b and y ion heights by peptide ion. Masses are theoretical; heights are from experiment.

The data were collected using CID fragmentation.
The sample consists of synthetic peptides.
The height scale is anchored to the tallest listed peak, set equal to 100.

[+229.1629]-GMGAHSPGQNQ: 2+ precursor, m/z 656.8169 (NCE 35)
261.119 3 y2
385.694 2 b6++
389.178 1 y3
418.232 2 b2
434.221 1 b7++
446.199 2 y4
462.732 3 b8++
475.254 3 b3
513.725 1 y10++
526.761 32 b9++
543.252 89 y5
546.291 14 b4
583.782 57 b10++
630.284 33 y6
683.350 45 b5
767.343 5 y7
770.382 100 b6
838.380 1 y8
867.434 2 b7
895.402 2 y9
924.456 3 b8
1052.515 6 b9

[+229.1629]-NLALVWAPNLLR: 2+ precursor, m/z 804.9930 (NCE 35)
344.213 35 b1
401.287 1 y3
457.297 39 b2
515.330 1 y4
528.334 71 b3
576.848 2 y10++
612.383 35 y5
641.418 87 b4
683.420 38 y6
740.487 97 b5
869.499 100 y7
926.566 34 b6
968.568 58 y8
997.603 47 b7
1081.652 48 y9
1152.689 57 y10
1208.699 2 b9
1265.773 22 y11
1321.783 2 b10
1434.867 6 b11

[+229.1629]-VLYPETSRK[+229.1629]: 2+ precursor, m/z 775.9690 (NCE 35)
329.239 31 b1
376.276 44 y1
442.323 50 b2
473.780 12 y6++
588.335 25 b8++
605.386 62 b3
611.853 12 y8++
619.409 6 y3
702.439 38 b4
720.457 31 y4
831.481 19 b5
849.499 6 y5
946.552 100 y6
1109.615 38 y7
1175.662 25 b8
1222.699 44 y8

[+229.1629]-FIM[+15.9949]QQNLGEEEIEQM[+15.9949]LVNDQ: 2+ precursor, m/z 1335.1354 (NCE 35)
377.239 4 b1
475.215 11 y4
490.323 18 b2
588.299 18 y5
637.358 14 b3
735.334 14 y6
765.417 14 b4
863.393 25 y7
893.475 43 b5
992.435 43 y8
1007.518 36 b6
1105.519 32 y9
1120.602 100 b7
1177.624 43 b8
1234.562 57 y10
1306.666 50 b9
1363.605 7 y11
1435.709 21 b10
1492.647 7 y12
1549.669 21 y13
1564.751 32 b11
1662.753 14 y14
1677.836 46 b12
1776.796 7 y15
1806.878 18 b13
1934.937 11 b14

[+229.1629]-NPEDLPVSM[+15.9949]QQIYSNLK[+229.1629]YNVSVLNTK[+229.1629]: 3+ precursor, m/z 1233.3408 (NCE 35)
376.276 6 y1
570.308 6 b3
591.366 12 y3
685.335 100 b4
704.450 12 y4
798.419 31 b5
803.519 6 y5
812.495 6 y10++
869.037 6 y11++
890.551 31 y6
926.059 12 y12++
969.575 19 y13++
989.619 12 y7
994.541 19 b7
1051.107 19 y14++
1081.573 6 b8
1103.662 19 y8
1107.649 12 y15++
1171.678 19 y16++
1216.648 19 b17++
1266.725 31 y9
1298.180 12 b18++
1352.741 19 y19++
1355.202 19 b19++
1356.667 12 b10
1404.736 19 b20++
1450.801 75 y21++
1484.725 6 b11
1497.786 19 b22++
1507.344 62 y22++
1554.328 12 b23++
1564.857 19 y23++
1611.349 12 b24++
1623.983 12 y10
1677.905 38 y25++
1938.142 12 y13

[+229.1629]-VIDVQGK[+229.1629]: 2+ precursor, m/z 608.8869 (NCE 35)
329.239 29 b1
330.716 3 y4++
376.276 12 y1
433.297 24 y2
442.323 18 b2
557.350 100 b3
561.356 26 y3
656.418 17 b4
660.424 87 y4
775.451 33 y5
784.477 16 b5
841.498 5 b6
888.535 47 y6

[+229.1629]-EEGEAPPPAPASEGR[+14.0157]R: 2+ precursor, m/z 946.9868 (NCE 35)
359.213 9 b1
402.257 4 y3
488.255 19 b2
526.286 2 y10++
531.300 2 y4
545.277 8 b3
574.812 10 y11++
610.331 17 y12++
618.332 1 y5
674.319 96 b4
674.852 16 y13++
703.363 42 y14++
745.357 100 b5
767.884 41 y15++
786.422 6 y7
842.409 16 b6
857.459 4 y8
859.931 22 b15++
939.462 11 b7
954.512 1 y9
1051.564 5 y10
1107.552 17 b9
1148.617 32 y11
1204.605 1 b10
1219.654 28 y12
1275.642 2 b11
1362.674 3 b12
1405.718 8 y14
1491.716 11 b13
1534.761 1 y15
1548.738 2 b14
1718.855 16 b15

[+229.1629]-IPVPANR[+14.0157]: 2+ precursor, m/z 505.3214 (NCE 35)
189.135 3 y1
343.254 56 b1
440.307 2 b2
471.267 4 y4
539.375 8 b3
667.389 100 y6
707.465 2 b5
821.508 6 b6

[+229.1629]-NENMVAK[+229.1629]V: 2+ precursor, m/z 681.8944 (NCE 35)
344.213 18 b1
473.256 41 b2
475.344 26 y2
510.291 1 y7++
546.381 55 y3
587.299 35 b3
623.355 100 b7++
645.450 34 y4
718.339 34 b4
776.490 19 y5
817.408 41 b5
888.445 25 b6
890.533 47 y6
1019.576 18 y7

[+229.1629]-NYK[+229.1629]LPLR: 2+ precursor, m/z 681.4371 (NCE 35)
288.203 2 y2
344.213 19 b1
385.256 31 y3
428.303 5 y5++
489.313 48 b4++
498.340 20 y4
507.276 16 b2
509.834 15 y6++
537.839 12 b5++
594.381 100 b6++
855.598 29 y5
864.534 31 b3
977.618 66 b4
1018.661 29 y6
1074.671 5 b5
1187.755 89 b6

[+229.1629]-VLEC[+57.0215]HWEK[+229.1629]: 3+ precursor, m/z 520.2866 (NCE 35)
253.163 2 y2++
329.239 6 b1
346.202 5 y3++
376.276 40 y1
414.732 22 y4++
434.731 79 b5++
442.323 8 b2
494.747 40 y5++
505.318 99 y2
527.771 18 b6++
571.365 62 b3
592.292 32 b7++
615.811 5 y7++
691.398 100 y3
731.396 63 b4
828.457 2 y4
868.455 27 b5